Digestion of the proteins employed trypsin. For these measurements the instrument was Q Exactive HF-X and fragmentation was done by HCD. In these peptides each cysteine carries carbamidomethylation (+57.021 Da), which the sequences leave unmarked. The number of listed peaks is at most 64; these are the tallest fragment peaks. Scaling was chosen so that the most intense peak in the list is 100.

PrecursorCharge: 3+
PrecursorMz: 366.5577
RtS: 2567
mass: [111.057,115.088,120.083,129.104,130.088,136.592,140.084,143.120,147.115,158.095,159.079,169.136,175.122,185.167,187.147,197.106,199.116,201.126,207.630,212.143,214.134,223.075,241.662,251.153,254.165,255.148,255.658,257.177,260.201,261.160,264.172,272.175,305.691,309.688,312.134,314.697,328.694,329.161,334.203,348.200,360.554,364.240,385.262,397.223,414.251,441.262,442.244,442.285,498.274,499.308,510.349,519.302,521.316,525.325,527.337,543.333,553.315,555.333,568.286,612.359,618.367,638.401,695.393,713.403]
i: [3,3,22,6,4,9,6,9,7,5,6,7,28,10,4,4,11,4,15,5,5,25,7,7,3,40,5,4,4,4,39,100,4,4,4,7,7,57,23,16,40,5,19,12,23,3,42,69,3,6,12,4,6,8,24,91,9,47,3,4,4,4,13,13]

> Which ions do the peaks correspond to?
- y1 +R, 175.122
- y2 +P, 272.175
- y2^2, 136.592
- y3 +L, 385.262
- y4 +G, 442.285
- y5 +T, 543.333
- b2 +GR, 214.134
- b3 +D, 329.161
- b4 +L, 442.244
- b5 +L, 555.333
- b6^2 +T, 328.694
- b7 +G, 713.403
- y1-NH3, 158.095
- y2-H2O, 254.165
- y2-NH3, 255.148
- y5-H2O, 525.325
- y6-H2O, 638.401
- b2-NH3, 197.106
- b3-NH3, 312.134
- b7-H2O, 695.393
- b7-H2O^2, 348.200
- a4, 414.251
- a5, 527.337
- p-H2O^3, 360.554
- int(TG), 159.079

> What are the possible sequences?
GRDLLTGLPR
Estimated confidence: high, 99%